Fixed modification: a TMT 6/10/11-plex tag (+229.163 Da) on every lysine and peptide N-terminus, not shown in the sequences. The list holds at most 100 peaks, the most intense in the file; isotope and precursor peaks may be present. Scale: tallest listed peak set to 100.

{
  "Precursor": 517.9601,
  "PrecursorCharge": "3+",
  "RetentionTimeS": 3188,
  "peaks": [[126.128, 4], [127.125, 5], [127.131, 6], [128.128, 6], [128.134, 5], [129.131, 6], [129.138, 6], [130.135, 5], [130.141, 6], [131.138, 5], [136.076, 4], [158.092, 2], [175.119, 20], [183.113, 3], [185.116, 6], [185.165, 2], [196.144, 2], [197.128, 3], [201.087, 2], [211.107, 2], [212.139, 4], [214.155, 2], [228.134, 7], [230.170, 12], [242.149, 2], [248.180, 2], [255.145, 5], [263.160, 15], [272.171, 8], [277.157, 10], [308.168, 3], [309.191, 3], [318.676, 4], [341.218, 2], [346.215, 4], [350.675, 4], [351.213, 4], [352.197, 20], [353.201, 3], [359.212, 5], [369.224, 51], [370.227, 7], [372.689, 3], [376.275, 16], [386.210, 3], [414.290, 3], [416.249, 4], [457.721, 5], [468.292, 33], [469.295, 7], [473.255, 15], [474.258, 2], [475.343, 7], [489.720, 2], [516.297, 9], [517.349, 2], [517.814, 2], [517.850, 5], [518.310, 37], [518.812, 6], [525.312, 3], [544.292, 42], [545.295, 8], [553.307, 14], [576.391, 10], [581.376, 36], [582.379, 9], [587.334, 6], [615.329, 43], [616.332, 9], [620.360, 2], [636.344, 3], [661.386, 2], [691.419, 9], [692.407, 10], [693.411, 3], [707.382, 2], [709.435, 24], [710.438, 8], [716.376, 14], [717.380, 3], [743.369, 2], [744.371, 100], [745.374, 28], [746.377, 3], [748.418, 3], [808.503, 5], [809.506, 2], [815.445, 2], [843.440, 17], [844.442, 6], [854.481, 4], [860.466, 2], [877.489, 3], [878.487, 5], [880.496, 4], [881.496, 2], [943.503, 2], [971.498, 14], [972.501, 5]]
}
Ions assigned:
y1 +R	175.119
y2 +P	272.171
y3 +P	369.224
y3^2	185.116
y4 +V	468.292
y5 +L	581.376
y6 +Q	709.435
y7 +V	808.503
b1 +E	359.212
b2 +N	473.255
b3 +A	544.292
b4 +A	615.329
b5 +E	744.371
b6 +V	843.440
b7 +Q	971.498
y1-NH3	158.092
y2-NH3	255.145
y3-H2O	351.213
y3-NH3	352.197
y6-NH3	692.407
a3	516.297
a4	587.334
a5	716.376
a6	815.445
a7	943.503
int. VP	197.128
int. AE	201.087
int. QL-CO	214.155
int. VQ	228.134
int. QL	242.149
int. VQL	341.218
intact tag	230.170
tag reporter	126.128
tag reporter	127.125
tag reporter	127.131
tag reporter	128.128
tag reporter	128.134
tag reporter	129.131
tag reporter	129.138
tag reporter	130.135
tag reporter	130.141
tag reporter	131.138
y3-NH3 iso1	353.201
y3 iso1	370.227
y4 iso1	469.295
b2 iso1	474.258
b3 iso1	545.295
y5 iso1	582.379
b4 iso1	616.332
y6-NH3 iso1	693.411
y6 iso1	710.438
a5 iso1	717.380
b5 iso1	745.374
b5 iso2	746.377
y7 iso1	809.506
b6 iso1	844.442
b7 iso1	972.501
Possible peptides:
- ENAAEVQLVPPR: 99%
Modifications: only the fixed ones
Monoisotopic mass: 1550.8619 Da
Precursor mass error: -2.2 ppm
Share of listed intensity explained: 75%
Bond coverage: 11 of 11
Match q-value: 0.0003
Residues the ladder does not order: none

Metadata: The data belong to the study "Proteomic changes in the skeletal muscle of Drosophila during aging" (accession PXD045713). Organism of origin: Drosophila melanogaster. Experimental condition: run type: fraction series; strain: w1118; material: thorax (skeletal muscle), male; mixed conditions: age 1 week and 8 weeks; fraction: 4. The peptides come from proteins digested with trypsin. Instrument and fragmentation method: Orbitrap Fusion, HCD.